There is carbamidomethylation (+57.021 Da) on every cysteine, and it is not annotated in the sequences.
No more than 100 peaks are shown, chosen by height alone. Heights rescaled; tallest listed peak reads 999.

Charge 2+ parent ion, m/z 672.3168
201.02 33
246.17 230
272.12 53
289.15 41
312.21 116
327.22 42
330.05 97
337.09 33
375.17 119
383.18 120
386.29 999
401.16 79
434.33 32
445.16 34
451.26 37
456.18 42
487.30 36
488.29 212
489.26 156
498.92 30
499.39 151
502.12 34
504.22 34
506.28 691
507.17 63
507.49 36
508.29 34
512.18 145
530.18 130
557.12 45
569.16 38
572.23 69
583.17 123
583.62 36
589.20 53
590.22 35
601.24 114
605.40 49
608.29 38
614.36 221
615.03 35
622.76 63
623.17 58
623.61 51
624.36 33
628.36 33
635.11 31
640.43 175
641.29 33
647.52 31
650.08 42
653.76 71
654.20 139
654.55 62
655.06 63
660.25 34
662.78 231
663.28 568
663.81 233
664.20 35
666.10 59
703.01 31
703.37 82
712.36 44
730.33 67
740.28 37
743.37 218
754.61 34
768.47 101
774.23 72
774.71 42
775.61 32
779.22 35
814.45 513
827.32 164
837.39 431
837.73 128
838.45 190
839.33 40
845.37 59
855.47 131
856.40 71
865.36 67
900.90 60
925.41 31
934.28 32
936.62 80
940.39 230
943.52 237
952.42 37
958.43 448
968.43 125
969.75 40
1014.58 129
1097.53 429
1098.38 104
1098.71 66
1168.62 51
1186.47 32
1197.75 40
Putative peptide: EAEAEAEDIPAAK 99%
Molecular formula: C56H90N14O24
Intensity explained: 44%
Backbone bonds with an ion: 9 of 12
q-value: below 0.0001
Species: Prymnesium parvum
Measured neutral mass: 1342.619 Da
Order taken from the database: E1-A2, A11-K13
Peaks accounted for: 386.29 y4, 663.28 precursor-18^2+, 814.45 y8, 958.43 b9, 943.52 y9, 940.39 b9-18, 614.36 y6, 743.37 y7, 827.32 b8-18, 499.39 y5, 512.18 b5-18, 530.18 b5, 1014.58 y10, 583.17 b6-18, 383.18 b4-18, 312.21 b3-18, 601.24 b6, 330.05 b3, 401.16 b4, 730.33 b7, 845.37 b8, 712.36 b7-18, 289.15 y3, 201.02 b2, 925.41 y9-18

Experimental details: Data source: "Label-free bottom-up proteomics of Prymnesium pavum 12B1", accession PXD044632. The specimen is from Prymnesium parvum. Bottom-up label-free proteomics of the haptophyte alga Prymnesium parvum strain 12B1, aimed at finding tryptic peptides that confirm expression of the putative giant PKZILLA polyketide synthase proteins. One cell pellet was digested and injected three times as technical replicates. Sample details: strain: 12B1; material: lyophilized cell pellet; extract: tryptic peptides (urea/SDS lysate). Proteolytic enzyme: trypsin. Precursors were fragmented using CID; instrument: Orbitrap Fusion. Fragments were measured at unit resolution, so match them within 0.5 m/z.